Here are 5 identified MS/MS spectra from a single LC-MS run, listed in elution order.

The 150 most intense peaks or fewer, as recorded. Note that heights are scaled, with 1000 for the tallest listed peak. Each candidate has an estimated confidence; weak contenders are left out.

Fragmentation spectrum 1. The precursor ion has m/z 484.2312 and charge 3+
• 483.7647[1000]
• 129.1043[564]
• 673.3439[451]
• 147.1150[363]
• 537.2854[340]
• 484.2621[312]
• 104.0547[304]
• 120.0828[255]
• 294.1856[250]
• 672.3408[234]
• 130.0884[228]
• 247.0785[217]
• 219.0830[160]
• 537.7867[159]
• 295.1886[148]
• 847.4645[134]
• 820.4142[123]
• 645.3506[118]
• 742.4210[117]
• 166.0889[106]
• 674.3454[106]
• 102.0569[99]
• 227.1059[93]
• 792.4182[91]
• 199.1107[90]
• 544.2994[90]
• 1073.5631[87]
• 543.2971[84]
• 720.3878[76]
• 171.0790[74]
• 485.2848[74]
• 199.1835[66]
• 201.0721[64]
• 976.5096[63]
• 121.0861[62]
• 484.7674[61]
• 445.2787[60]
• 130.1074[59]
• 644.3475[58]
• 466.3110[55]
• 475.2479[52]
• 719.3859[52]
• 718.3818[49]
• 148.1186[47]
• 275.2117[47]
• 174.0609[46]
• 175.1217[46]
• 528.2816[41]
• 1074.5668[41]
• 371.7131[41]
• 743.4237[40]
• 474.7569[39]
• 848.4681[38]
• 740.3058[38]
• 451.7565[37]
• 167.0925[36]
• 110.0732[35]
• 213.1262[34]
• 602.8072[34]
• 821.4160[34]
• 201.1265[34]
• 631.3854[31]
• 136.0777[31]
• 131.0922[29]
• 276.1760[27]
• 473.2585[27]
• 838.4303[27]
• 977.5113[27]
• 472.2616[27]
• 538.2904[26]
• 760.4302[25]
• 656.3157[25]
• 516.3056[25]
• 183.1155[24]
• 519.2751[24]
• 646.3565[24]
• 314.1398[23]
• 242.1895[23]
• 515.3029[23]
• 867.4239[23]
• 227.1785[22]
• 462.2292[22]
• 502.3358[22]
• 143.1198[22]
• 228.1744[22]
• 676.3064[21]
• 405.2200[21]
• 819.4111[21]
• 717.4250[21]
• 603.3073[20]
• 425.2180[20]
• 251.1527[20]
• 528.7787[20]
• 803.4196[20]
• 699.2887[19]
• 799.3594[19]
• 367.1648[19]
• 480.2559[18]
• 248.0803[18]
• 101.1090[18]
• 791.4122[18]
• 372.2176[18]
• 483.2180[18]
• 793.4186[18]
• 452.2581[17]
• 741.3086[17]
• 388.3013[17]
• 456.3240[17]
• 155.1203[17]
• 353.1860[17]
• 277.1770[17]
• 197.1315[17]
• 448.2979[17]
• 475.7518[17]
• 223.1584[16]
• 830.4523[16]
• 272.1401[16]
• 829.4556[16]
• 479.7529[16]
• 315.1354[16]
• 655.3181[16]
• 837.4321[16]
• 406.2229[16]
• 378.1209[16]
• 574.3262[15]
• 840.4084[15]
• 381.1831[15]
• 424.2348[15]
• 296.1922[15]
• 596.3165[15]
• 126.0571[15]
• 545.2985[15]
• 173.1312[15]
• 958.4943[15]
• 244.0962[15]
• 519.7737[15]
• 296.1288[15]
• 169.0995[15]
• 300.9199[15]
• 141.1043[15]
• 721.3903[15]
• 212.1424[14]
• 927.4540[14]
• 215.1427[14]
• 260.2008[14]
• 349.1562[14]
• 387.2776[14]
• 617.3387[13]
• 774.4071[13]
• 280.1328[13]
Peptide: MDMPESEENLKK, 99%
Modifications: none | Backbone bonds with an ion: 9 of 11 | Source protein: GTPase Obg (obgE, A0A2R7ZZN9) | Organism: Carnobacterium divergens
Matched peaks:
y1 147.1150
y2 275.2117
y3 388.3013
y5 631.3854
y6 760.4302
y7 847.4645
y7++ 424.2348
y8 976.5096
y9 1073.5631
y9++ 537.2854
y10++ 602.8072
b2 247.0785
b3 378.1209
y1-H2O 129.1043
y1-NH3 130.0884
y6-H2O 742.4210
y6-H2O++ 371.7131
y7-H2O 829.4556
y8-H2O 958.4943
y8-H2O++ 479.7529
y9-H2O++ 528.2816
a2 219.0830
int PES-H2O 296.1288
int PES 314.1398
immonium K 101.1090
immonium E 102.0569
immonium M 104.0547
y1-H2O M+1 130.1074
y1-NH3 M+1 131.0922
y1 M+1 148.1186
b2 M+1 248.0803
y6-H2O++ M+1 372.2176
y8-H2O++ M+1 480.2559
y9-H2O++ M+1 528.7787
y9++ M+1 537.7867
y9++ M+2 538.2904
y10++ M+1 603.3073
y6-H2O M+1 743.4237
y7-H2O M+1 830.4523
y7 M+1 848.4681
y8 M+1 977.5113
y9 M+1 1074.5668

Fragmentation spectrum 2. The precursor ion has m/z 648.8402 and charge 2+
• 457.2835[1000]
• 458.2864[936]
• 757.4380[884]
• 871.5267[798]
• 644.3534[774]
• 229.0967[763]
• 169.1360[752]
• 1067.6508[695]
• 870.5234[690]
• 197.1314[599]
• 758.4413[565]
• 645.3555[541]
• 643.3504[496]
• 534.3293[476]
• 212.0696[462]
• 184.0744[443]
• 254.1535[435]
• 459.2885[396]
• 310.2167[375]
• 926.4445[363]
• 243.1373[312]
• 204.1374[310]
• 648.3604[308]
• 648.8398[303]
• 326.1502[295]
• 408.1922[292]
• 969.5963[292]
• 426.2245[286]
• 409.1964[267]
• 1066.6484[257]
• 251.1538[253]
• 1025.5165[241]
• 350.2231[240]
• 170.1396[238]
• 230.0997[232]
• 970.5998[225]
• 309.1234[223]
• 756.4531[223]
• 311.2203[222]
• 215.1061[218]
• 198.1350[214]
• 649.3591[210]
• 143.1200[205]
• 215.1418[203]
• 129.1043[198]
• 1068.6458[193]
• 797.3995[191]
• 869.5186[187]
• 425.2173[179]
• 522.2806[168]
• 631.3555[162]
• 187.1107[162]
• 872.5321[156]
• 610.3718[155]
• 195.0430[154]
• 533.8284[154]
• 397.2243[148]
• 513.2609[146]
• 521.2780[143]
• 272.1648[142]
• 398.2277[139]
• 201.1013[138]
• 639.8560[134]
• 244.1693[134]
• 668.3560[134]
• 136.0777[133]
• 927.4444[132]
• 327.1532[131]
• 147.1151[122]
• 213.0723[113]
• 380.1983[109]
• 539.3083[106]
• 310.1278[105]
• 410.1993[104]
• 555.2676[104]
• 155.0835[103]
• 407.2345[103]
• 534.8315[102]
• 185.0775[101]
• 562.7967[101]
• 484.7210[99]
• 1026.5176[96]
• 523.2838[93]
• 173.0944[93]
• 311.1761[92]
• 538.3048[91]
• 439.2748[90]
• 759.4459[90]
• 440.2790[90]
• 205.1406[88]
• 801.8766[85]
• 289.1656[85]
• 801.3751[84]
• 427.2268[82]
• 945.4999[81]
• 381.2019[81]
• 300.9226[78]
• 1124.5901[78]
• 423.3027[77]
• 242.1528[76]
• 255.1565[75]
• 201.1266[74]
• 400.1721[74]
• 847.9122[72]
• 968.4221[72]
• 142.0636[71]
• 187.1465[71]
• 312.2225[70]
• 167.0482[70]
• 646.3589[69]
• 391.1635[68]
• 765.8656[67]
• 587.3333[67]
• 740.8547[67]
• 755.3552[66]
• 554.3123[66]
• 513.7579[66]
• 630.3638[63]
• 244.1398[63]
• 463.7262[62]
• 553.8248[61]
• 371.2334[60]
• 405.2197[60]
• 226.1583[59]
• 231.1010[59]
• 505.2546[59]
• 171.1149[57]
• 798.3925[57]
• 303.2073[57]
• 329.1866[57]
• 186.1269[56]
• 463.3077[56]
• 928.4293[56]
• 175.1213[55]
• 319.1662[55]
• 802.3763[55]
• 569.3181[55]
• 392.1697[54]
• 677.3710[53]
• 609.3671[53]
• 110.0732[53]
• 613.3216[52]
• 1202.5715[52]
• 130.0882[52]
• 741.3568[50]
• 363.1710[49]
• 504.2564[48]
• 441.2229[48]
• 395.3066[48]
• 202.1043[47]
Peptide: ATVVEELEHGGR, 90%
Modifications: none | Backbone bonds with an ion: 10 of 11 | Source protein: S-adenosylmethionine:tRNA ribosyltransferase-isomerase (queA, A0AAW8RC43) | Organism: Carnobacterium divergens
Matched peaks:
y1 175.1213
y3 289.1656
y4 426.2245
y5 555.2676
y6 668.3560
y7 797.3995
y8 926.4445
y8++ 463.7262
y9 1025.5165
y9++ 513.2609
y10 1124.5901
y10++ 562.7967
y11++ 613.3216
b2 173.0944
b3 272.1648
b4 371.2334
y9-H2O++ 504.2564
b2-H2O 155.0835
b3-H2O 254.1535
a3 244.1693
p++ 648.8398
immonium H 110.0732
b3-H2O M+1 255.1565
y4 M+1 427.2268
y9++ M+1 513.7579
y8 M+1 927.4444
y9 M+1 1026.5176
Likely also present: NNPVLIGEPGVGK [z=2] - y1 147.1151, y2 204.1374, b2 229.0967, y3 303.2073, b3 326.1502, b4 425.2173, y5 457.2835, b5 538.3048, y7 643.3504, y9 869.5186

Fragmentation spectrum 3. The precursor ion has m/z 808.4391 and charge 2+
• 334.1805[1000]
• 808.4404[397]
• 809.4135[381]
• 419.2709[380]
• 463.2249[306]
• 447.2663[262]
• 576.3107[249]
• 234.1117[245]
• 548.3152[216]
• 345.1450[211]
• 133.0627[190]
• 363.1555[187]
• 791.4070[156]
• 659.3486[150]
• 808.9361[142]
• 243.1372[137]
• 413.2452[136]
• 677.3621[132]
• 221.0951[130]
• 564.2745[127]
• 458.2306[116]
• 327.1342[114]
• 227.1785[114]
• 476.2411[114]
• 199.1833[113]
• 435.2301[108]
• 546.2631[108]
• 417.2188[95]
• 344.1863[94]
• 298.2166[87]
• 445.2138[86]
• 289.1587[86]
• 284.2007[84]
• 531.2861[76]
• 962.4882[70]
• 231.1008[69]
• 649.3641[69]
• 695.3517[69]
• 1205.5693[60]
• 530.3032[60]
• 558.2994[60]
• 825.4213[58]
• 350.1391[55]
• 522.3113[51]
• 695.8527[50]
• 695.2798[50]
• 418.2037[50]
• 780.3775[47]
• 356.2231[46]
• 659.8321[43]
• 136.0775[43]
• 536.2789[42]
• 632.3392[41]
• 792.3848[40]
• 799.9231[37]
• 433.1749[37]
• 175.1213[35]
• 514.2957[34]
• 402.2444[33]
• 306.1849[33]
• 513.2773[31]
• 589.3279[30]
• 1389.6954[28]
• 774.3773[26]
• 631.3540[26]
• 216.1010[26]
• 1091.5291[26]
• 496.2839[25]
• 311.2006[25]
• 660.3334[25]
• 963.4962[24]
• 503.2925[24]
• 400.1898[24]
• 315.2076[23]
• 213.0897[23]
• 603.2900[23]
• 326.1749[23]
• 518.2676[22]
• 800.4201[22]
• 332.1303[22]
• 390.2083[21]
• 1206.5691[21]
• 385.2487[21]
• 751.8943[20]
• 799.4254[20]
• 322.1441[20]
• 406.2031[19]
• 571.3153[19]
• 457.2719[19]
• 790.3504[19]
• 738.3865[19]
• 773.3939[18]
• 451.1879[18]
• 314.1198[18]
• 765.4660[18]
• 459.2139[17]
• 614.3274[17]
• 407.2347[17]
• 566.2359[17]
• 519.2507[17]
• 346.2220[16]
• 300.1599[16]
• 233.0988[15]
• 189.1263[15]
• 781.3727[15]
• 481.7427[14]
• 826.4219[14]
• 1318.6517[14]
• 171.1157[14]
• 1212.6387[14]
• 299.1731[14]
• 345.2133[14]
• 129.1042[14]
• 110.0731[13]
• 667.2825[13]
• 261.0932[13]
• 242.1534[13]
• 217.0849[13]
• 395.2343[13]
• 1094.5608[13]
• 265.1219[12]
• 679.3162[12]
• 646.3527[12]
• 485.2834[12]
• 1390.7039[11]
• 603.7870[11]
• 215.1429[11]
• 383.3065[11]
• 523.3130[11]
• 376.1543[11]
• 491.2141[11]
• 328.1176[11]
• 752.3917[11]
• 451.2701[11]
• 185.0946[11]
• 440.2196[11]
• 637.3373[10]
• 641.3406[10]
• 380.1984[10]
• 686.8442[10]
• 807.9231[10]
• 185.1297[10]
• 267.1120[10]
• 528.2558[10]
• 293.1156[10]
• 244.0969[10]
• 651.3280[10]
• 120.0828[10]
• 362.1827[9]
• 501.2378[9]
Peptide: LIALNEHSTDAYLR, 90%
Modifications: none | Backbone bonds with an ion: 12 of 13 | Source protein: Holliday junction branch migration complex subunit RuvA (ruvA, A0A2R8A208) | Organism: Carnobacterium divergens
Matched peaks:
y1 175.1213
y3 451.2701
y4 522.3113
y5 637.3373
y6 738.3865
y7 825.4213
y8 962.4882
y8++ 481.7427
y9 1091.5291
y9++ 546.2631
y10 1205.5693
y10++ 603.2900
y11 1318.6517
y11++ 659.8321
y12 1389.6954
y12++ 695.3517
y13++ 751.8943
b2 227.1785
b3 298.2166
b10 1094.5608
y12-NH3++ 686.8442
a2 199.1833
p-H2O++ 799.4254
p-NH3++ 799.9231
p++ 808.4404
immonium H 110.0731
immonium Y 136.0775
y4 M+1 523.3130
y10++ M+1 603.7870
y11++ M+1 660.3334
y12++ M+1 695.8527
y13++ M+1 752.3917
p-NH3++ M+1 800.4201
p++ M+1 808.9361
y7 M+1 826.4219
y8 M+1 963.4962
y10 M+1 1206.5691
y12 M+1 1390.7039

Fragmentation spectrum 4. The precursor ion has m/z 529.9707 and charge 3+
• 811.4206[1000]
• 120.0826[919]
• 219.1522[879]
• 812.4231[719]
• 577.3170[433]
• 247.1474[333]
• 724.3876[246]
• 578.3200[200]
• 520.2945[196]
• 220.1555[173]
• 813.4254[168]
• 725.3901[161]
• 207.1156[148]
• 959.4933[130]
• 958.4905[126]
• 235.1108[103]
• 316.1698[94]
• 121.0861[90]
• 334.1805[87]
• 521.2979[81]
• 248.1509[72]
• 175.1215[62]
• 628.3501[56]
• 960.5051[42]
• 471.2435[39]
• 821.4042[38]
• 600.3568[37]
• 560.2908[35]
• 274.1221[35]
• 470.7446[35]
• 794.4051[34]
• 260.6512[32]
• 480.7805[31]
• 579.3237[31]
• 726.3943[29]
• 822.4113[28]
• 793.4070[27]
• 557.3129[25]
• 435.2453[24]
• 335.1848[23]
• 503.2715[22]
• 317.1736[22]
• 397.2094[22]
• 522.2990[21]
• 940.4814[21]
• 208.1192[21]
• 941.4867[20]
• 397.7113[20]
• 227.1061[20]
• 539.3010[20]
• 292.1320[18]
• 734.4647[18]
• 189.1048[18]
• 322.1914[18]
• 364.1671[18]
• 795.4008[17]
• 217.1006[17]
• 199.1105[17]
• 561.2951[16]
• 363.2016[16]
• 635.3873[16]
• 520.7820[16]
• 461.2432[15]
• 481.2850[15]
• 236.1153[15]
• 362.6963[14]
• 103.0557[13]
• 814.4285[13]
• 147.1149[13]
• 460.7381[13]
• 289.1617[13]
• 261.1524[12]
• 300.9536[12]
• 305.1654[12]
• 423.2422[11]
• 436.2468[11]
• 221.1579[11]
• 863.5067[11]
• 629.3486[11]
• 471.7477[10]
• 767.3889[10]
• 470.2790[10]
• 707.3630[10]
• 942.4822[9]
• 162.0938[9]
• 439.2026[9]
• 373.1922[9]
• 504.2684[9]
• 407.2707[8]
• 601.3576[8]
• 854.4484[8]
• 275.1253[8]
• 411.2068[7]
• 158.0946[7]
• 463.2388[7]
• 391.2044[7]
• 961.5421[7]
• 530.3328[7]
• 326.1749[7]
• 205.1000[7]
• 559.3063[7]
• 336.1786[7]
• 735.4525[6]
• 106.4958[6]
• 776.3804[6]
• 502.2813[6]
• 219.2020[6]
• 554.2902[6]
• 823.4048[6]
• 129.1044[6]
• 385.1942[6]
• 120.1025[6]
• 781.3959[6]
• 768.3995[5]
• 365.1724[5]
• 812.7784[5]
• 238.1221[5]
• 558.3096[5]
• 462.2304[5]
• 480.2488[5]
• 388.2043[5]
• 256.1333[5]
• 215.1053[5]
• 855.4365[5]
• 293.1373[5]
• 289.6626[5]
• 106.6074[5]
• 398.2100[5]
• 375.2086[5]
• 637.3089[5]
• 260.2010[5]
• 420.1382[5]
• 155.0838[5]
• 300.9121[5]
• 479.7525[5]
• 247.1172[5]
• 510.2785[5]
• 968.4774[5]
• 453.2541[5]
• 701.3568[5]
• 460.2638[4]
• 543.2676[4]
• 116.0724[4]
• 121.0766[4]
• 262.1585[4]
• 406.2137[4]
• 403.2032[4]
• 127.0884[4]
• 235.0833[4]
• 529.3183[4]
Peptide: RLAESAPEVIDFIK, 90%
Modifications: none | Backbone bonds with an ion: 9 of 13 | Source protein: Glycine--tRNA ligase beta subunit (glyS, A0AAW8RCC2) | Organism: Carnobacterium divergens
Matched peaks:
y1 147.1149
y2 260.2010
y3 407.2707
y5 635.3873
y7 863.5067
y8++ 480.7805
b4 470.2790
b5 557.3129
b6 628.3501
b7++ 363.2016
b8 854.4484
y1-H2O 129.1044
b2-NH3++ 127.0884
b4-NH3 453.2541
b5-H2O 539.3010
a5 529.3183
a6 600.3568
immonium F 120.0826
immonium F M+1 121.0861
y8++ M+1 481.2850
a6 M+1 601.3576
b6 M+1 629.3486
Likely also present: VFSFGPTFR [z=2] - y1 175.1215, b2 247.1474, y2 322.1914, b3 334.1805, y3 423.2422, y4 520.2945, y5 577.3170, y6 724.3876, y7 811.4206, y8 958.4905

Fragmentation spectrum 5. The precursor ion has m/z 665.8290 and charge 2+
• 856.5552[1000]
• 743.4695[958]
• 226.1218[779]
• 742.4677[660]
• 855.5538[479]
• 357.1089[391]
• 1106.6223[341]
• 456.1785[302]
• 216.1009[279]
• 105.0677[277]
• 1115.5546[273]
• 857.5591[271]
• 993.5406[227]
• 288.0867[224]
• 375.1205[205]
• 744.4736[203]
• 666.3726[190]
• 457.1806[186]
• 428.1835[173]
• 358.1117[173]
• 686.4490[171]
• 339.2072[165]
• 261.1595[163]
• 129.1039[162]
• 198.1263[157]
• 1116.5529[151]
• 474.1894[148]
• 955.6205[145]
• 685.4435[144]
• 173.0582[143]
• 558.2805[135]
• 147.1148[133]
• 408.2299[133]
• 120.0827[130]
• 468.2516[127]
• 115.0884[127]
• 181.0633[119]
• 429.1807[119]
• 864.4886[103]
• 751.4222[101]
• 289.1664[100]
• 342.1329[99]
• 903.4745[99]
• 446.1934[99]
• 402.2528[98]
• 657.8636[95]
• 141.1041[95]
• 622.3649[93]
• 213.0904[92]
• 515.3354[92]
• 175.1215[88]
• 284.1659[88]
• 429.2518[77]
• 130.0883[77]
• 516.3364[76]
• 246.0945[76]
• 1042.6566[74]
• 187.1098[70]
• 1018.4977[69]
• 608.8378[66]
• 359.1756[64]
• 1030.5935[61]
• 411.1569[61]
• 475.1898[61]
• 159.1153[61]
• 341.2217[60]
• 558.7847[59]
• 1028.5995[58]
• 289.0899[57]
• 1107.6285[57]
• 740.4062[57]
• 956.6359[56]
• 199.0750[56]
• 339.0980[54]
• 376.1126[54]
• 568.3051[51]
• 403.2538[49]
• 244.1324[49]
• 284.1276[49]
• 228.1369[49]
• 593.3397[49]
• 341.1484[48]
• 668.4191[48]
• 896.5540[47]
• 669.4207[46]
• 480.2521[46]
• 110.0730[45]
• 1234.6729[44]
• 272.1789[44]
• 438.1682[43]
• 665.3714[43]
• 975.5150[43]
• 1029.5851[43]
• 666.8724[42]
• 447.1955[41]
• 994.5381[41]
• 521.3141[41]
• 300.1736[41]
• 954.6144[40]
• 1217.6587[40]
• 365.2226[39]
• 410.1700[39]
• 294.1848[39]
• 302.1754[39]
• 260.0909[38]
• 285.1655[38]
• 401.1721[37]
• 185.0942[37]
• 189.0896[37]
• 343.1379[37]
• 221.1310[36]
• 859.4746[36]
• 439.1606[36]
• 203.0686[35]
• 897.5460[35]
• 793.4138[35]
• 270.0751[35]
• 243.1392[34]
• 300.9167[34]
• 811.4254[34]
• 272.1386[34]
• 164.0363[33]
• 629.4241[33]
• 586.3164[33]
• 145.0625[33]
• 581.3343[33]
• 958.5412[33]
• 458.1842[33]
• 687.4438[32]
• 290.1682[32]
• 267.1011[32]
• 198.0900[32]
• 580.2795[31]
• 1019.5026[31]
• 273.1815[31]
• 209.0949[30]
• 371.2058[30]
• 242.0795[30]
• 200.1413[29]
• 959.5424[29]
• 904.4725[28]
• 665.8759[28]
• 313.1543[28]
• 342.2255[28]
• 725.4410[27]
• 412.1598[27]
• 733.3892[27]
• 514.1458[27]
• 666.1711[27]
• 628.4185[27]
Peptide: SQPDYFLDAFK, 90%
Modifications: none | Backbone bonds with an ion: 9 of 10
Matched peaks:
y1 147.1148
y2 294.1848
y3 365.2226
y4 480.2521
y5 593.3397
y6 740.4062
y7 903.4745
y8 1018.4977
y9 1115.5546
y9++ 558.2805
b2 216.1009
b3 313.1543
b4 428.1835
y1-H2O 129.1039
y1-NH3 130.0883
b2-H2O 198.0900
b2-NH3 199.0750
b4-H2O 410.1700
b4-NH3 411.1569
immonium F 120.0827
b4-NH3 M+1 412.1598
y9++ M+1 558.7847
y7 M+1 904.4725
y8 M+1 1019.5026
y9 M+1 1116.5529
Likely also present: DGDSVIGGLLINR [z=2] - b2 173.0582, y1 175.1215, b3 288.0867, y2 289.1664, b4 375.1205, y3 402.2528, b5 474.1894, y4 515.3354, y5 628.4185, y6 685.4435, y7 742.4677, y8 855.5538

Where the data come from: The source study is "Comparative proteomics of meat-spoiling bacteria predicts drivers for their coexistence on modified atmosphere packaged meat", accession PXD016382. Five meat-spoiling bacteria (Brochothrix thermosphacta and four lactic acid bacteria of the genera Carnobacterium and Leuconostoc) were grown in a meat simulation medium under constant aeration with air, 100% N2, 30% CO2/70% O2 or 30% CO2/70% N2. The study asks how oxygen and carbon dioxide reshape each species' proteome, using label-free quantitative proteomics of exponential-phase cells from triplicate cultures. The sample: material: bacterial cells; medium: meat simulation medium; time: exponential growth phase. The digesting enzyme was trypsin. Acquisition details: instrument Q Exactive HF-X, fragmentation HCD.